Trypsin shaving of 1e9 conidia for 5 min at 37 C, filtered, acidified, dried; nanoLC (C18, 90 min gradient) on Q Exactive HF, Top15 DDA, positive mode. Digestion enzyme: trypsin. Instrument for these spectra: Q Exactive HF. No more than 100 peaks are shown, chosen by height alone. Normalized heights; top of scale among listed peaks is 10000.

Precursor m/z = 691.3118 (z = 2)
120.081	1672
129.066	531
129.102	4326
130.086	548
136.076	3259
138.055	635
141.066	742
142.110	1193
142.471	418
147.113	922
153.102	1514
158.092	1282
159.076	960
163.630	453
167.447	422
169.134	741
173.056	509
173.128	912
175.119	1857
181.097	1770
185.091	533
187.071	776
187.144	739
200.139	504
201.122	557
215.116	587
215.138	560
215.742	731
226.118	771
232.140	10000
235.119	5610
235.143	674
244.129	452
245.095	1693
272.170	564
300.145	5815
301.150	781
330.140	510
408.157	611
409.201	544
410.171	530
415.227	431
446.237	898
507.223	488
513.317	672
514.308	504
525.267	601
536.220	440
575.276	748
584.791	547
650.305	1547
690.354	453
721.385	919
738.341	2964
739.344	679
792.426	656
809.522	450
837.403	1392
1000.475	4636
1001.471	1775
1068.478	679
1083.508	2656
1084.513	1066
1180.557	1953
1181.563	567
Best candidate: HPM(ox)YVYEVDGR 99%
PTMs: oxidation on M3
Elemental formula: C61H88N16O19S
Monoisotopic mass: 1380.6132 Da
Intensity explained: 53%
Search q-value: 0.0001
Precursor neutral mass: 1380.609 Da
Matched peaks: Y immonium (136.08), y1-17 (158.09), DG internal (173.06), y1 (175.12), y2-17 (215.12), y2 (232.14), b2 (235.12), PM(ox) internal (245.10), y3-17 (330.14), PM(ox)Y internal (408.16), M(ox)YV internal (410.17), y4 (446.24), y5 (575.28), y6 (738.34), y6 M+1 (739.34), y7 (837.40), y8 (1000.48), y8 M+1 (1001.47), y9-64 (1083.51), y9-64 M+1 (1084.51), y10-64 (1180.56), y10-64 M+1 (1181.56)